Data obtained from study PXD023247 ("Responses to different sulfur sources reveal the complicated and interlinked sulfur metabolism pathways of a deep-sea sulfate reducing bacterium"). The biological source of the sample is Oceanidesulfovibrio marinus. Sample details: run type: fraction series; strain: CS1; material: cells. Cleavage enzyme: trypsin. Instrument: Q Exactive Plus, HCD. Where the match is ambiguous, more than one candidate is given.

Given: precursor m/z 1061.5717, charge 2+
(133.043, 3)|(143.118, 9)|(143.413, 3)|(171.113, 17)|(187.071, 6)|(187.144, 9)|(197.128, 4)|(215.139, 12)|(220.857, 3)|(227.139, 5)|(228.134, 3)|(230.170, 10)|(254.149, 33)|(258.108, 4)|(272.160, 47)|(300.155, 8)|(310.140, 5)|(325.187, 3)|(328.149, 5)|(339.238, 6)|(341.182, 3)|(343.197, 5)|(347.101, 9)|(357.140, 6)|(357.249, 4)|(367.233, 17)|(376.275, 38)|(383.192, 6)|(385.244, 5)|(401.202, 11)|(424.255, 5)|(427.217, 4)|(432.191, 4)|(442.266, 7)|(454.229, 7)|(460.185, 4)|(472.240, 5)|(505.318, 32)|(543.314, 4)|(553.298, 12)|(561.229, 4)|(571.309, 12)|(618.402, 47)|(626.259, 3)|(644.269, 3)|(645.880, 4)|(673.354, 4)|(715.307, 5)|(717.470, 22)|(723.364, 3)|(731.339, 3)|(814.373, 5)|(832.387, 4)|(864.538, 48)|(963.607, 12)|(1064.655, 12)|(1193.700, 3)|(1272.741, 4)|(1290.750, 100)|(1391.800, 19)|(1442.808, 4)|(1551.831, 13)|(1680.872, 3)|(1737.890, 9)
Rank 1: AVTLGEC(+57.02)TPETVFVLEK(+229.16) (confident, 99%)
Modified residues: carbamidomethylation on C7 and a TMT 6/10/11-plex tag on K17 | Calculated monoisotopic mass: 2121.1230 Da | Error: +2.7 ppm | Explained intensity: 88% | Cleavages seen: 15 of 16 | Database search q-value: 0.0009 | Protein match: inorganic diphosphatase (DQK91_20870, A0A6M4XCM7) | Position in protein: 35-51 | Taxon: Oceanidesulfovibrio marinus
Peak identities: immonium C(cam) (133.04), a2 (143.12), b2 (171.11), int(GE) (187.07), int(TL-CO) (187.14), int(TL-H2O) (197.13), int(TL) (215.14), whole tag (230.17), b3-H2O (254.15), b3 (272.16), int(LGE) (300.16), int(TPE-H2O) (310.14), int(TPE) (328.15), int(GEC(+57.02)) (347.10), a4 (357.25), b4-H2O (367.23), y1 (376.28), b4 (385.24), int(TLGE) (401.20), b5-H2O (424.26), int(PETV) (427.22), b5 (442.27), int(LGEC(+57.02)) (460.19), y2 (505.32), a6 (543.31), b6-H2O (553.30), b6 (571.31), y3 (618.40), y9 2+ (645.88), int(PETVFV) (673.35), y4 (717.47), b7 (731.34), b8-H2O (814.37), b8 (832.39), y5 (864.54), y6 (963.61), y7 (1064.66), y8 (1193.70), y9-H2O (1272.74), y9 (1290.75), y10 (1391.80), y11 (1551.83), y12 (1680.87), y13 (1737.89)